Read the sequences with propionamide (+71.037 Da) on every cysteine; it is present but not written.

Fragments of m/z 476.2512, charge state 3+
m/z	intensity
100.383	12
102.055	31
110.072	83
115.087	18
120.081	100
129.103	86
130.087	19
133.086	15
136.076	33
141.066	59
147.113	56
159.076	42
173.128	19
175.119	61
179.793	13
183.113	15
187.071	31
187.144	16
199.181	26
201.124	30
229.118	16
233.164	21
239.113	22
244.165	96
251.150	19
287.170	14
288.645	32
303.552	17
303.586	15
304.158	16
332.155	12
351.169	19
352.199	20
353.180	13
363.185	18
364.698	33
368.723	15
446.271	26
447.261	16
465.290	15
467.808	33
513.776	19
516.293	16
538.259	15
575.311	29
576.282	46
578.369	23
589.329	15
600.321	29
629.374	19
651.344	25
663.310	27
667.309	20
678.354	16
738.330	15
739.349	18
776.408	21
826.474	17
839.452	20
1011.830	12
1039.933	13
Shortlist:
* ADLTHLLSPQM(+15.99)GK: very strong
Mods: oxidation on M11; Calculated mass: 1425.7286 Da; Precursor error: +2.2 ppm; Explained intensity: 35%; Protein match: Exportin-4 (XPO4, F1MVW4); Location: 625-637; Precursor neutral mass: 1425.732 Da; Order not shown by the fragments: L3-T4, P9-Q10, M11-G12
Identified fragments:
100.383	12	n/a
102.055	31	n/a
110.072	83	immonium H
115.087	18	n/a
120.081	100	n/a
129.103	86	y1-H2O
130.087	19	y1-NH3
133.086	15	n/a
136.076	33	n/a
141.066	59	n/a
147.113	56	y1
159.076	42	a2
173.128	19	n/a
175.119	61	n/a
179.793	13	n/a
183.113	15	n/a
187.071	31	b2
187.144	16	n/a
199.181	26	n/a
201.124	30	n/a
229.118	16	n/a
233.164	21	n/a
239.113	22	n/a
244.165	96	n/a
251.150	19	n/a
287.170	14	y3-CH4SO
288.645	32	y5 2+
303.552	17	n/a
303.586	15	n/a
304.158	16	n/a
332.155	12	y6 2+
351.169	19	y3
352.199	20	internal-LTH
353.180	13	n/a
363.185	18	n/a
364.698	33	n/a
368.723	15	n/a
446.271	26	n/a
447.261	16	n/a
465.290	15	n/a
467.808	33	n/a
513.776	19	y9 2+
516.293	16	n/a
538.259	15	b5
575.311	29	n/a
576.282	46	y5
578.369	23	n/a
589.329	15	n/a
600.321	29	n/a
629.374	19	n/a
651.344	25	b6
663.310	27	y6
667.309	20	n/a
678.354	16	y12 2+
738.330	15	n/a
739.349	18	n/a
776.408	21	y7
826.474	17	n/a
839.452	20	n/a
1011.830	12	n/a
1039.933	13	n/a

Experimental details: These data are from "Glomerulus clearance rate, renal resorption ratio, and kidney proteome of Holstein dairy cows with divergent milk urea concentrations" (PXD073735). Sample origin: Bos taurus. Sample conditions: strain: German Holstein; material: kidney cortex and medulla; medium: total mixed ration, 15% crude protein. The enzyme used for digestion was trypsin. Tandem mass spectra were obtained on Q Exactive HF.